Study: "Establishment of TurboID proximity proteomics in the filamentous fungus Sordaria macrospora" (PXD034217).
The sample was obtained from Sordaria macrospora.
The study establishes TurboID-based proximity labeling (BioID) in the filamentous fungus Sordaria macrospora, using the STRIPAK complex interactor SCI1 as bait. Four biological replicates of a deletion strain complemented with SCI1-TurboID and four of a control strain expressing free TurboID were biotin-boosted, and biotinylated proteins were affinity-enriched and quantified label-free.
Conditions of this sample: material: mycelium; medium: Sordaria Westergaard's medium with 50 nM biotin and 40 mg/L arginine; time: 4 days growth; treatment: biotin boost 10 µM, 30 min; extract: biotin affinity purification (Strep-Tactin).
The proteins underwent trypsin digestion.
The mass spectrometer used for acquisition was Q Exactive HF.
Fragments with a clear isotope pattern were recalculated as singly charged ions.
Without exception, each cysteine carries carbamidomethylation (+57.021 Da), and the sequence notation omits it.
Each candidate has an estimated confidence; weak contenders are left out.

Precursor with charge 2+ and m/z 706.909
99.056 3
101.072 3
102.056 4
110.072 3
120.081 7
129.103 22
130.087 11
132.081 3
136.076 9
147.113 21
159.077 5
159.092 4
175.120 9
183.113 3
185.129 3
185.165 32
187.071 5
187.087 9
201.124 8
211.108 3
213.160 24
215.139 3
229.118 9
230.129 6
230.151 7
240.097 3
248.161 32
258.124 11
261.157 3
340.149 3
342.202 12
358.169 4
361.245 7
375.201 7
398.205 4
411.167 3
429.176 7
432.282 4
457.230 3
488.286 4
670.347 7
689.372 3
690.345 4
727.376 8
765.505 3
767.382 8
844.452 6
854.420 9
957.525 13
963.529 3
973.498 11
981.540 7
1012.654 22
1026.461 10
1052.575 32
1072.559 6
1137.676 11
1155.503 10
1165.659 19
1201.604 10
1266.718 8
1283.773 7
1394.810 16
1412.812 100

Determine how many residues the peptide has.
Length: 13 residues.

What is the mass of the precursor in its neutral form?
Multiplying (m/z − 1.00728) by 2 gives a neutral mass of 1411.803 Da.

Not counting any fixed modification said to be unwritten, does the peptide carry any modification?
No, nothing to report.

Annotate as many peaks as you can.
y1: 147.113
y2: 248.161
y3: 361.245
y4: 432.282
y9: 1012.654
y12: 1283.773
b2: 187.071
b6: 670.347
b9: 981.540
b10: 1052.575
b11: 1165.659
b12: 1266.718
y1-H2O: 129.103
y1-NH3: 130.087
y2-H2O: 230.151
b7-H2O++: 375.201
b9-H2O: 963.529
a1: 102.056
a2: 159.077
prec: 1412.812

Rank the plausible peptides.
EGVDLRPTIAITK
Confidence: 99%

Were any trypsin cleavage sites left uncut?
None were missed.

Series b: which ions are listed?
b2, b6, b9, b10, b11 and b12.

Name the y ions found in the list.
y1, y2, y3, y4, y9 and y12.